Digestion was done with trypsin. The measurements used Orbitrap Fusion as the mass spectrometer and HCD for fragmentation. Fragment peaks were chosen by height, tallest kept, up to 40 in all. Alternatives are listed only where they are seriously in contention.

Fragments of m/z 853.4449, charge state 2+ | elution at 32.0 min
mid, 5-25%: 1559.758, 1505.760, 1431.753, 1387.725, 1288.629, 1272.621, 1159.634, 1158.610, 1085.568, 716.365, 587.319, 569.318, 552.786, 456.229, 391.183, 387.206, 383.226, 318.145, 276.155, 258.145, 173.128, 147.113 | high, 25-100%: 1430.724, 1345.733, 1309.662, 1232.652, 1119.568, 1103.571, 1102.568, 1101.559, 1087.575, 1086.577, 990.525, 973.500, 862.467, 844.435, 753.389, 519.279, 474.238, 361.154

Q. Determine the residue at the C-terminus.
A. Lysine, i.e. K.

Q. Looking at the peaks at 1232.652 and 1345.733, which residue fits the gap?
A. Spacing 113.081 -> leucine or isoleucine (L/I), residue mass 113.084.

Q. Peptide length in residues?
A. Its length is 14 residues.

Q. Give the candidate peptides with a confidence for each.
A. SIC[+57.0215]LLEQPFVKDEK
Conf.: very high

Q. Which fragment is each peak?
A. y7 = 862.467, y12 2+ = 753.389, y9 = 1119.568, y10 = 1232.652, b3 = 361.154, y8 = 990.525, y4 = 519.279, y8-NH3 = 973.500, b7 = 844.435, y11 = 1345.733, b4 = 474.238, b12 = 1430.724, y9-H2O = 1101.559, y12 = 1505.760, y2 = 276.155, y3 = 391.183, b4-H2O = 456.229, b6 = 716.365, y2-H2O = 258.145, b5 = 587.319, b13 = 1559.758, a2 = 173.128, y1 = 147.113, internal IC[+57.0215]L = 387.206, b5-H2O = 569.318

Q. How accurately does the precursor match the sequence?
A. The calculated m/z equals 853.4451; accordingly, the error equals -0.2 ppm.

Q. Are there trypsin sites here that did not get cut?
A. Yes: after K11 (1 in all).

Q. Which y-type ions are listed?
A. y1, y2, y3, y4, y7, y8, y9, y10, y11 and y12.